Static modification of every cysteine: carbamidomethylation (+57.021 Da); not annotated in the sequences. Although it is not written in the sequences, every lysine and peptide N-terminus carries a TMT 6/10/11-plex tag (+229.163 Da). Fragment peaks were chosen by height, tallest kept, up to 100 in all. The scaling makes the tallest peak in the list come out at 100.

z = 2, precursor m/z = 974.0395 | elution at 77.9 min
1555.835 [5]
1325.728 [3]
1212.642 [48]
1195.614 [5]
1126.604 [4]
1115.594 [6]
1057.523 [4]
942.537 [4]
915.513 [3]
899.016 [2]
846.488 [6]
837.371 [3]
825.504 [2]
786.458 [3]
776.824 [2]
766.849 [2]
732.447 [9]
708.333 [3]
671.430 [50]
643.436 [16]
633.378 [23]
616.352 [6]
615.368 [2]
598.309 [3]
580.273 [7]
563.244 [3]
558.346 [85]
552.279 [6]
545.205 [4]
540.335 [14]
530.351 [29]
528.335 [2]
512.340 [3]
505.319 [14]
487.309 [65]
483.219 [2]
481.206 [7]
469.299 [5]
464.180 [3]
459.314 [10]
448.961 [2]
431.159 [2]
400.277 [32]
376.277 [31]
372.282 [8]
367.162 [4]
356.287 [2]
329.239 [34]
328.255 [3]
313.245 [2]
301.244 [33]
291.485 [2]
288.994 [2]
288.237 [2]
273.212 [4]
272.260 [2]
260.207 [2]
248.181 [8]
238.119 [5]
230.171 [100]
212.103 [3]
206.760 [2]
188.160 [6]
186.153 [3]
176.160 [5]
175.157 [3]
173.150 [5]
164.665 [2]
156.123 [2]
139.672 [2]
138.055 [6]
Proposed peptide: VASALPGM[Oxidation]ENVQEK [near certain, 99%]
Modified residues: oxidation on M8 | Cleavages seen: 11 of 13 | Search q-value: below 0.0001 | Protein match: Ras-related protein Rab-6B (Rab6b, P61294) | Location: 170-183 | Species: Mus musculus | Neutral mass: 1946.064 Da | Residues whose order the peaks leave open: P6-G7, M8-E9
Fragment annotation: 376.277 y1, 505.319 y2, 633.378 y3, 732.447 y4, 846.488 y5, 329.239 b1, 400.277 b2, 487.309 b3, 558.346 b4, 671.430 b5, 825.504 b7, 615.368 y3-H2O, 616.352 y3-NH3, 1115.594 y8-CH4SO, 1212.642 y9-CH4SO, 1325.728 y10-CH4SO, 469.299 b3-H2O, 540.335 b4-H2O, 301.244 a1, 372.282 a2, 459.314 a3, 530.351 a4, 643.436 a5, 431.159 int. PGM[Oxidation]E, 545.205 int. PGM[Oxidation]EN, 230.171 intact tag

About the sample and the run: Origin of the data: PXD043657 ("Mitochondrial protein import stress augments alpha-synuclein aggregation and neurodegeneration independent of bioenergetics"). The sample was prepared from Mus musculus. Sample details: material: spinal cord, Triton X-100 insoluble fraction; extract: 0.5% Triton X-100 insoluble fraction. The peptides come from proteins digested with trypsin. Spectra from Orbitrap Fusion Lumos.